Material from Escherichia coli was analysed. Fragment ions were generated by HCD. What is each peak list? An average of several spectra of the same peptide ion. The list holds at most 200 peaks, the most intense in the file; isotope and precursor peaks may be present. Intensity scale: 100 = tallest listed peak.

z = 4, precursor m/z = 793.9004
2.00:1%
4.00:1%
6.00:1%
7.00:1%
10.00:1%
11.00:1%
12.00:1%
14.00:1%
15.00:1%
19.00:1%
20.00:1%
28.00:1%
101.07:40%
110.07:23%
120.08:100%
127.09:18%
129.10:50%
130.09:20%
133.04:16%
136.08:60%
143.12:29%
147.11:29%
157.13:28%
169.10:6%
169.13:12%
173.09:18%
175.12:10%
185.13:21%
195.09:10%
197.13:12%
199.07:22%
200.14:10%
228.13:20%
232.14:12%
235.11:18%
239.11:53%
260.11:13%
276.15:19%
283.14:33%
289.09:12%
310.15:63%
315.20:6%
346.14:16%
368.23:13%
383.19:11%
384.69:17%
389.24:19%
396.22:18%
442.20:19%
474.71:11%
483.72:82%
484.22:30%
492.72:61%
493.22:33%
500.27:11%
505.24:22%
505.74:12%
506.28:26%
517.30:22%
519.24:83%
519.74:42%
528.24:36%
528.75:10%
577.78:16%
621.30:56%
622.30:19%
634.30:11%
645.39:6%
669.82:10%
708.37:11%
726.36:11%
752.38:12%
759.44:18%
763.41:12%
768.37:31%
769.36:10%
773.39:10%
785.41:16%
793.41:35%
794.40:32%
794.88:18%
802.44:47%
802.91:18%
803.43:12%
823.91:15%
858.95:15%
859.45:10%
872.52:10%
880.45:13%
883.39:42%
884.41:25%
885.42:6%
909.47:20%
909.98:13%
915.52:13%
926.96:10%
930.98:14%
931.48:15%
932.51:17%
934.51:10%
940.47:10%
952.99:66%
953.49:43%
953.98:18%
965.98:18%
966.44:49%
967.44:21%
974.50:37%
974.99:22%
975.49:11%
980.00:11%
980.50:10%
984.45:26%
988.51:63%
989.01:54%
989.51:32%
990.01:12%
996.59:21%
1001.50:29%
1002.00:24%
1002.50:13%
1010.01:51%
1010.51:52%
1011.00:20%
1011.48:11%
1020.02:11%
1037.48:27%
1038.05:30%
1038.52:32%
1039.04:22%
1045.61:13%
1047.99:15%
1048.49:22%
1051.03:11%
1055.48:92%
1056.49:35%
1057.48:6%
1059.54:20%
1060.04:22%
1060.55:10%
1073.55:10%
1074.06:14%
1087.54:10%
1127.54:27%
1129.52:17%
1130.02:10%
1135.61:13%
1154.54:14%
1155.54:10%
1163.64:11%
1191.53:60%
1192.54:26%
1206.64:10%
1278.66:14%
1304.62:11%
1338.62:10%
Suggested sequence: THAPVDFDTAVASTITSHDAGYIN(deam)KALEKV
Probability: 99%
Competing matches: none in contention
Modifications: deamidation on N24; Elemental formula: C140H218N36O48; Cleavages seen: 18 of 29
Matched peaks: immonium F at 120.08 | b10 at 1055.48 | b10-H2O²⁺ at 519.24 | b9-H2O²⁺ at 483.72 | b3 at 310.15 | b9²⁺ at 492.72 | immonium Y at 136.08 | b6 at 621.30 | b2 at 239.11 | y19²⁺ isotope at 1010.51 | y19²⁺ at 1010.01 | b9-H2O at 966.44 | b8 at 883.39 | b10-H2O²⁺ isotope at 519.74 | y18²⁺ at 974.50 | b10²⁺ at 528.24 | b10 isotope at 1056.49 | b9²⁺ isotope at 493.22 | b7 at 768.37 | b9-H2O²⁺ isotope at 484.22 | y19-NH3²⁺ at 1001.50 | internal-AL-CO at 157.13 | b10-H2O at 1037.48 | b5 at 506.28 | b9 at 984.45 | b8 isotope at 884.41 | y19-NH3²⁺ isotope at 1002.00 | immonium H at 110.07 | y20²⁺ isotope at 1060.04 | y18²⁺ isotope at 974.99 | b21²⁺ isotope at 1048.49 | b9-H2O isotope at 967.44 | internal-AL at 185.13 | y19²⁺ 2nd isotope at 1011.00 | y20²⁺ at 1059.54 | b8²⁺ at 442.20 | b6 isotope at 622.30 | y18-NH3²⁺ at 965.98 | internal-TA at 173.09 | b22²⁺ at 1129.52 | b7²⁺ at 384.69 | b11²⁺ at 577.78 | b21²⁺ at 1047.99 | y17²⁺ isotope at 931.48 | y15²⁺ at 823.91 | b11 at 1154.54 | y17²⁺ at 930.98 | y16²⁺ at 880.45 | y8 at 915.52 | y10 at 1135.61 | y19-NH3²⁺ 2nd isotope at 1002.50 | internal-PV at 197.13 | internal-PV-CO at 169.13 | y20-NH3²⁺ at 1051.03 | y18²⁺ 2nd isotope at 975.49 | internal-APVD at 383.19 | y11 at 1206.64 | internal-KA at 200.14 | y20²⁺ 2nd isotope at 1060.55 | b7 isotope at 769.36 | y14²⁺ at 773.39 | b11 isotope at 1155.54 | b10²⁺ isotope at 528.75 | b22²⁺ isotope at 1130.02 | internal-AP at 169.10 | b10 2nd isotope at 1057.48 | b8 2nd isotope at 885.42